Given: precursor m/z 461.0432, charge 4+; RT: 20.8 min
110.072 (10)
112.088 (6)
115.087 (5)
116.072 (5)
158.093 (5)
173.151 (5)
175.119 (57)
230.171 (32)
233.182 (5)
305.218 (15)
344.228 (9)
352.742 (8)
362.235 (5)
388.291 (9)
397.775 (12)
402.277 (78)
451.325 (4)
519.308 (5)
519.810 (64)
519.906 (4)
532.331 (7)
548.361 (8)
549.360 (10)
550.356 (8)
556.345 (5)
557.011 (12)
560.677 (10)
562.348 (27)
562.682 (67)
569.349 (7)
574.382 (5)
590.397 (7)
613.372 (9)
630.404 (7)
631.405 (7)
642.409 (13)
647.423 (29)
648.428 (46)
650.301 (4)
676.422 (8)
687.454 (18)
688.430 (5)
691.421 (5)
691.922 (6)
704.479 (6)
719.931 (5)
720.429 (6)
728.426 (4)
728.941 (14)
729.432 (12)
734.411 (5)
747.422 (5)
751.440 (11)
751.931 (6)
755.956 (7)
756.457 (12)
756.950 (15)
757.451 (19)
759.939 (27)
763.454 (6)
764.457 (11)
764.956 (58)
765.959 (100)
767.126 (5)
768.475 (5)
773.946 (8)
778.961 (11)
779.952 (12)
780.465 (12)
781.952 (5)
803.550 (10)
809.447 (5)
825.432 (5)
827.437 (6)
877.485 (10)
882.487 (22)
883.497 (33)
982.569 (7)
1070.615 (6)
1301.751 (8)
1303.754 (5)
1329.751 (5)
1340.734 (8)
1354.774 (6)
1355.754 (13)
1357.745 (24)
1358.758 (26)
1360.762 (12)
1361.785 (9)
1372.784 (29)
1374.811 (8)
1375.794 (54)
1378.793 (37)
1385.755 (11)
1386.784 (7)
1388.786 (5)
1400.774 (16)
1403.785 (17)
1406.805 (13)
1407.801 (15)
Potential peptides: {"(tmtpro)-GK(tmtpro)EDVPK(tmtpro)R": "99%"}
Monoisotopic mass: 1840.1352 Da
Error: +4.6 ppm
Share of listed intensity explained: 21%
Bond coverage: 5 of 7
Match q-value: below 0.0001
Protein match: Ankyrin-2 (Ank2, Q8C8R3)
Protein positions: 1760-1767
Species: Mus musculus
Observed mass: 1840.144 Da
Residues the ladder does not order: E3-D4, P6-K7
Peak labels: 402.277 is y4++, 519.810 is b4++, 175.119 is y1+, 687.454 is y3-NH3+, 305.218 is intact tag, 397.775 is b2++, 803.550 is y4+, 344.228 is y3-NH3++, 352.742 is y3++, 569.349 is b5++, 590.397 is y2-NH3+, 112.088 is R-NH3 immonium, 704.479 is y3+, 556.345 is b7+++, 158.093 is y1-NH3+, 362.235 is b1+

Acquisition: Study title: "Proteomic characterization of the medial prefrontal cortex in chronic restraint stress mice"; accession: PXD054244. The sample comes from Mus musculus. Sample conditions: material: medial prefrontal cortex. Proteins were cut into peptides with trypsin. For these measurements the instrument was Orbitrap Fusion Lumos.